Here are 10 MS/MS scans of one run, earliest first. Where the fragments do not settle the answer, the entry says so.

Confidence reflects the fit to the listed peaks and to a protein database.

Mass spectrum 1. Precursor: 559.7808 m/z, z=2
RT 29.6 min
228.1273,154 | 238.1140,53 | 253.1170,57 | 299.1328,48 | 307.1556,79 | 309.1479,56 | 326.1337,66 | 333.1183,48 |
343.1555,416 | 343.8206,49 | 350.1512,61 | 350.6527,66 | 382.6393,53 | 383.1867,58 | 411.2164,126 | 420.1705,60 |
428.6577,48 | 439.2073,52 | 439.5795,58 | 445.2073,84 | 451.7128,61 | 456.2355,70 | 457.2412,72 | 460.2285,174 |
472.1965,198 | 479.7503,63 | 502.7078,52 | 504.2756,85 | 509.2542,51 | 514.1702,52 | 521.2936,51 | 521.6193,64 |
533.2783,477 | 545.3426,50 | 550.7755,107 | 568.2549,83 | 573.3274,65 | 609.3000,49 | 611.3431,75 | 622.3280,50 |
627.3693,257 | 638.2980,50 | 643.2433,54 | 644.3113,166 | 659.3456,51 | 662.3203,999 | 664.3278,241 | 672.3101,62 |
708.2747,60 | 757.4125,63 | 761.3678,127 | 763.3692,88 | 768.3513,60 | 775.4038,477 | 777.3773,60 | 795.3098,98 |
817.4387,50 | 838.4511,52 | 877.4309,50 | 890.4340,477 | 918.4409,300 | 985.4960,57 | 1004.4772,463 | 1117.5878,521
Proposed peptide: INDIEWTAR as its M+1 isotope (99%)
Matched intensity: 48%
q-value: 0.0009
Precursor neutral mass: 1117.547 Da (M+1 peak)
Order not shown by the fragments: W6-R9
Peak annotations: 326.1337 (b3-NH3); 343.1555 (b3); 439.2073 (b4-NH3); 456.2355 (b4); 472.1965 (int. NDIE); 533.2783 (y4); 550.7755 (prec-NH3^2); 568.2549 (b5-NH3); 644.3113 (y5-H2O); 662.3203 (y5); 775.4038 (y6); 890.4340 (y7); 1004.4772 (y8)

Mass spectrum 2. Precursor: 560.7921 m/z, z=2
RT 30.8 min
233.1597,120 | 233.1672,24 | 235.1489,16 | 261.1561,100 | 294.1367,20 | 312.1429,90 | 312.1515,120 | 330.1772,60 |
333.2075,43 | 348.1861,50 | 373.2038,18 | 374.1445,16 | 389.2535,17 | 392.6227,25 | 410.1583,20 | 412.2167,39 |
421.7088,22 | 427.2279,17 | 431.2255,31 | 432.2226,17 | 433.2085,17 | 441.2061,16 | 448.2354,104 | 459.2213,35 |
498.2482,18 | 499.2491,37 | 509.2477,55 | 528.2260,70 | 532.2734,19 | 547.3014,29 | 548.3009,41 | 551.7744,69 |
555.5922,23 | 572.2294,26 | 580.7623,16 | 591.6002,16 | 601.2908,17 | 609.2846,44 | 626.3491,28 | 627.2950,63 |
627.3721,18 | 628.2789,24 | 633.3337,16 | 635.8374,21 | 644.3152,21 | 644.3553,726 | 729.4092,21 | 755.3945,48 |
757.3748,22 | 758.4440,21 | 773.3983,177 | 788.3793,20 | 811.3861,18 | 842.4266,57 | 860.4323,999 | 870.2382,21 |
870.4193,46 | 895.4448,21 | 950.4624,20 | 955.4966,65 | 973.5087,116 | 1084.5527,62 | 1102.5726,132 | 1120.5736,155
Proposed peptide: FLSEPVDVSK (99%)
Matched intensity: 67%
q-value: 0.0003
Precursor neutral mass: 1119.570 Da
Order not shown by the fragments: V8-K10
Peak annotations: 233.1672 (a2); 261.1561 (b2); 312.1515 (int. PVD); 330.1772 (b3-H2O); 333.2075 (y3); 348.1861 (b3); 421.7088 (y8-H2O^2); 448.2354 (y4); 459.2213 (b4-H2O); 498.2482 (int. PVDVS); 547.3014 (y5); 626.3491 (y6-H2O); 644.3553 (y6); 755.3945 (y7-H2O); 773.3983 (y7); 788.3793 (b7); 842.4266 (y8-H2O); 860.4323 (y8); 955.4966 (y9-H2O); 973.5087 (y9); 1120.5736 (prec)

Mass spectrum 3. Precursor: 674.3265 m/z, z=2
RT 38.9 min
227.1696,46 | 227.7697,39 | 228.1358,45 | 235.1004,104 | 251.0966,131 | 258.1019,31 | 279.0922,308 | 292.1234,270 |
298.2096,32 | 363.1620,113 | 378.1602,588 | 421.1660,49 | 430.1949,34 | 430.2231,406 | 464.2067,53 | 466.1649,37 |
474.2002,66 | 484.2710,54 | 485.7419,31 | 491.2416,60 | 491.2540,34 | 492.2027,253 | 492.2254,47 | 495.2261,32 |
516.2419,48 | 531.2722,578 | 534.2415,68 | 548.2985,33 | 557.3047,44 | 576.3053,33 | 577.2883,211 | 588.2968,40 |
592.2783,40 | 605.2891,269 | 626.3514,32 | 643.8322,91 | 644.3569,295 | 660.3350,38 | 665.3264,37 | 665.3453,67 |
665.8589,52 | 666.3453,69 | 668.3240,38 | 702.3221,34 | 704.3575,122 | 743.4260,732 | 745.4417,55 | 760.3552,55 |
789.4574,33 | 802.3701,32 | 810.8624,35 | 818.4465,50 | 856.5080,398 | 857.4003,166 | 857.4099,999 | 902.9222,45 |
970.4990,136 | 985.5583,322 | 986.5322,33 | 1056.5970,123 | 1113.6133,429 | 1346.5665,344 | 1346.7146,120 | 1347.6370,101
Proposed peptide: DYVIPGNDDAIR (25%)
Precursor neutral mass: 1346.638 Da
Peak annotations: 251.0966 (a2); 279.0922 (b2); 378.1602 (b3); 485.7419 (y9^2); 491.2540 (b4); 588.2968 (b5); 665.3264 (prec-H2O^2); 760.3552 (y7); 857.4099 (y8); 970.4990 (y9); 1347.6370 (prec)

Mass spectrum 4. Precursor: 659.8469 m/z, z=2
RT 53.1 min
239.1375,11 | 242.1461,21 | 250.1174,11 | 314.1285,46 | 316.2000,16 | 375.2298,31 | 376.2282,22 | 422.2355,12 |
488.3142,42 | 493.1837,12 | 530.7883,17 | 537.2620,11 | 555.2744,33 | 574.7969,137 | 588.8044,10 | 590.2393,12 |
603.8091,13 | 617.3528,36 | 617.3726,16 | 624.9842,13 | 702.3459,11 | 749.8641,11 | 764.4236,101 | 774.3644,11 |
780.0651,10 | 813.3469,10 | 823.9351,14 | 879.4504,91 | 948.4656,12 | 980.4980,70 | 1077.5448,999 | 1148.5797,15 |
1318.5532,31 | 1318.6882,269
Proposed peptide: LGAPTDFE[Methyl]VTVR (50%); else LGAPTDFEVTVR[Methyl] (30%)
These differ only in where the modification sits.
Precursor neutral mass: 1317.679 Da
Peak annotations (top candidate): 242.1461 (b3); 375.2298 (y3); 422.2355 (b5-H2O); 537.2620 (b6-H2O); 555.2744 (b6); 574.7969 (y10^2); 617.3528 (y5); 702.3459 (b7); 764.4236 (y6); 879.4504 (y7); 980.4980 (y8); 1077.5448 (y9); 1148.5797 (y10); 1318.6882 (prec)

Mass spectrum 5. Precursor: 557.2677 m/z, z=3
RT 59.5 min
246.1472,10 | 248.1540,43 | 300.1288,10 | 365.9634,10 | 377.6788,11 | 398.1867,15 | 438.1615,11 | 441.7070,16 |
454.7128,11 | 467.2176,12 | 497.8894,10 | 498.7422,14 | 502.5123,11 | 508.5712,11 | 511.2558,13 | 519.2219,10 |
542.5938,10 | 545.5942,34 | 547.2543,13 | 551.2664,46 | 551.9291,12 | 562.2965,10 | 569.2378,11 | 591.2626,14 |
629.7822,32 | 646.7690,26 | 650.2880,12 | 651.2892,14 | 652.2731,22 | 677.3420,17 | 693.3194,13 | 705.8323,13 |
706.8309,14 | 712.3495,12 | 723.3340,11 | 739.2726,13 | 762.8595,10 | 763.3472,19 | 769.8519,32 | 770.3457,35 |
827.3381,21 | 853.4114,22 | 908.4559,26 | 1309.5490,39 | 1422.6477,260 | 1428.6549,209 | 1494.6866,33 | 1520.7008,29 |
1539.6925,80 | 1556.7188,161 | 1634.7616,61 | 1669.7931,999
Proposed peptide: not identified
Precursor neutral mass: 1668.781 Da

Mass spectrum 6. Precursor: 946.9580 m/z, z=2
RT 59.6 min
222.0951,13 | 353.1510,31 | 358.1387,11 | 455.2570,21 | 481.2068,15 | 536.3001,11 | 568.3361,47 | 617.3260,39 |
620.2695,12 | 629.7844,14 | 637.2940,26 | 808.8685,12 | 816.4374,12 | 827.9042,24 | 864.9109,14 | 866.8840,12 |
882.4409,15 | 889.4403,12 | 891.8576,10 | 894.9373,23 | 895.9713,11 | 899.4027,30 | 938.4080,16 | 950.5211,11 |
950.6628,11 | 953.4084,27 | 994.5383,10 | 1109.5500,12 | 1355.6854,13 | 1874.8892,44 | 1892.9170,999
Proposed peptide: THNQGVFDIYTPEMKL (99%)
Matched intensity: 79%
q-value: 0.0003
Precursor neutral mass: 1891.901 Da
Order not shown by the fragments: T1-H2, I9-T11, P12-L16
Peak annotations: 353.1510 (b3); 481.2068 (b4); 617.3260 (y5); 620.2695 (b6-NH3); 629.7844 (b11-H2O^2); 637.2940 (b6); 808.8685 (b14-NH3^2); 827.9042 (y14^2); 899.4027 (b8); 994.5383 (y8); 1109.5500 (y9); 1355.6854 (y11); 1892.9170 (prec)

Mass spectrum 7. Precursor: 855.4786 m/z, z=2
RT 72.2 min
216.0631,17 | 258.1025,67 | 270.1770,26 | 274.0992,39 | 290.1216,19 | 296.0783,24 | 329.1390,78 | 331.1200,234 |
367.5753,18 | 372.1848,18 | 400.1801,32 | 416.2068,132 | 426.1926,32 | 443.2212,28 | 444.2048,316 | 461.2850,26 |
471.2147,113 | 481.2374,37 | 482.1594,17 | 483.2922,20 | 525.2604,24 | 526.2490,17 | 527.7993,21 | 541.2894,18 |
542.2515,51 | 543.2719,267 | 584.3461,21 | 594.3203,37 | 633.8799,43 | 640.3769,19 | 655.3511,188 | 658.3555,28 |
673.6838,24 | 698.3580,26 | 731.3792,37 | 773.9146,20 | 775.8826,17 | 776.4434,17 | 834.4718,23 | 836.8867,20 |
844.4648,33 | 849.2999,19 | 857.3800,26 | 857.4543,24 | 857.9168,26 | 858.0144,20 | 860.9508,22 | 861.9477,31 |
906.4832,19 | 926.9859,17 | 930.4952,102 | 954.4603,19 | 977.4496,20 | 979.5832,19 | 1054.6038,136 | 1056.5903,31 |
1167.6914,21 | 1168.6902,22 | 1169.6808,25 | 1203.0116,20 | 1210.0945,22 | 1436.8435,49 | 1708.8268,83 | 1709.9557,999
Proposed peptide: [Carbamidomethyl]-TDGIVLPILHLNGYK (85%)
Matched intensity: 62%
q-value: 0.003
Precursor neutral mass: 1708.943 Da
Order not shown by the fragments: P7-I8, N12-K15
Peak annotations: 270.1770 (int. GIV); 274.0992 (b2); 331.1200 (b3); 426.1926 (b4-H2O); 444.2048 (b4); 461.2850 (int. PILH); 481.2374 (y4); 525.2604 (b5-H2O); 527.7993 (y9^2); 543.2719 (b5); 584.3461 (y10^2); 594.3203 (y5); 633.8799 (y11^2); 731.3792 (y6); 773.9146 (b14-NH3^2); 776.4434 (y14^2); 844.4648 (y7); 979.5832 (b9); 1054.6038 (y9); 1167.6914 (y10); 1168.6902 (y10 13C); 1436.8435 (y13); 1709.9557 (prec)

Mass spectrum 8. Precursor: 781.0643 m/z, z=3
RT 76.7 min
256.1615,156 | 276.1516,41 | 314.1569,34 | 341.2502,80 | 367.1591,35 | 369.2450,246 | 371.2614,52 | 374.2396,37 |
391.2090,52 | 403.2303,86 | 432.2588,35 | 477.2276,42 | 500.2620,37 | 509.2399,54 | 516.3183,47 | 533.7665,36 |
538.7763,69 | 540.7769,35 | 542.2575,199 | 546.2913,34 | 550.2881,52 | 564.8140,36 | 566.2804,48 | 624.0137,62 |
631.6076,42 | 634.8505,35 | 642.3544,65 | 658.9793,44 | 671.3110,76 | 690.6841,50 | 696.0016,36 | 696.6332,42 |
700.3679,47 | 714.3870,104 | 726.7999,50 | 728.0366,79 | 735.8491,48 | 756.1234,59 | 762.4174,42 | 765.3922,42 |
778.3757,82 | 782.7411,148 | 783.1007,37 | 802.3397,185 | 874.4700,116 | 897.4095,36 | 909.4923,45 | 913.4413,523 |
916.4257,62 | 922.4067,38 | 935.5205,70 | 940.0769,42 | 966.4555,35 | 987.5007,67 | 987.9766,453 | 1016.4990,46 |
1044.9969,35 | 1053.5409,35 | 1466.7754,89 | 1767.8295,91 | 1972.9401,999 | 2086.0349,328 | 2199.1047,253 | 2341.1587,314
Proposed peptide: no confident match
Precursor neutral mass: 2340.171 Da

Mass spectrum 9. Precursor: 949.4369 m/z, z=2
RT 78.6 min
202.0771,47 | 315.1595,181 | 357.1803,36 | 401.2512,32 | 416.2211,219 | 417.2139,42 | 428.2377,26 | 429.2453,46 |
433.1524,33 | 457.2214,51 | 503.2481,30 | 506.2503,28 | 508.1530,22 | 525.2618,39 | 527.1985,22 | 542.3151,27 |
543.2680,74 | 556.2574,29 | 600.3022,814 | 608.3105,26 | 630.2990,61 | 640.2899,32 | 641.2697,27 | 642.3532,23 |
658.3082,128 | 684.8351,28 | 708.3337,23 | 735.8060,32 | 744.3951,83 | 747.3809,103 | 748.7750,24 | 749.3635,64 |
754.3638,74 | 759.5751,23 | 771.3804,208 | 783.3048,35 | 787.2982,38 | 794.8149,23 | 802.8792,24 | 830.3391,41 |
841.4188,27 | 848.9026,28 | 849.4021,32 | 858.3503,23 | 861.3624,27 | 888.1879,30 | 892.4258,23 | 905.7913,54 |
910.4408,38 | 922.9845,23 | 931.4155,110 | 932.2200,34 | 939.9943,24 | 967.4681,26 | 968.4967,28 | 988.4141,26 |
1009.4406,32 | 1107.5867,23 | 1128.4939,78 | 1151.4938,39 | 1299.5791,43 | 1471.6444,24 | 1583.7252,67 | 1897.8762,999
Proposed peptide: SNLLDDIC[Carbamidomethyl]GYFPSPSGR (99%)
Matched intensity: 50%
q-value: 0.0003
Precursor neutral mass: 1896.859 Da
Order not shown by the fragments: S1-N2, P14-R17
Peak annotations: 202.0771 (b2); 315.1595 (b3); 416.2211 (y4); 503.2481 (y5); 525.2618 (b5-H2O); 543.2680 (b5); 600.3022 (y6); 640.2899 (b6-H2O); 641.2697 (b6-NH3); 658.3082 (b6); 735.8060 (y13^2); 747.3809 (y7); 754.3638 (b7-NH3); 771.3804 (b7); 848.9026 (y15^2); 849.4021 (y15^2 13C); 892.4258 (y8-H2O); 910.4408 (y8); 931.4155 (b8); 967.4681 (y9); 1151.4938 (b10); 1583.7252 (y14)

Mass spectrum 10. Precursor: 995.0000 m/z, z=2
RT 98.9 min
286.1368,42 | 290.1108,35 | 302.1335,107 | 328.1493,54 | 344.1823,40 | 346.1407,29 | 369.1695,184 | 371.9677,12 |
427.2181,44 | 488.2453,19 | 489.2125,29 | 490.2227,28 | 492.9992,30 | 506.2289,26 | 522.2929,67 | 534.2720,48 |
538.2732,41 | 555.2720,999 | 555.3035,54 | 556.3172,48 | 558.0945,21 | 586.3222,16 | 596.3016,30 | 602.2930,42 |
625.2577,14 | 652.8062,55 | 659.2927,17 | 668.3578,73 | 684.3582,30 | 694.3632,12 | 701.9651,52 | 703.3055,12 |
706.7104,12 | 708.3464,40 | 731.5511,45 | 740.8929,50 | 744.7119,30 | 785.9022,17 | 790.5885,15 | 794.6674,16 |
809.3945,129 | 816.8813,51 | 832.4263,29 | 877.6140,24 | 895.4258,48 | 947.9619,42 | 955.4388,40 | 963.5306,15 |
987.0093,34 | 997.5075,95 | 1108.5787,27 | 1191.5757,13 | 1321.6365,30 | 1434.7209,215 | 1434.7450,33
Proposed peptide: IPFFNFEVPTELPGVDPA (60%)
Precursor neutral mass: 1987.985 Da
Peak annotations: 302.1335 (y3); 328.1493 (int. PTE); 427.2181 (int. EVPT); 490.2227 (int. NFEV); 555.2720 (y6); 602.2930 (b5-NH3); 668.3578 (y7); 895.4258 (b7); 1321.6365 (b11); 1434.7209 (b12)

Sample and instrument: The sample was digested using trypsin.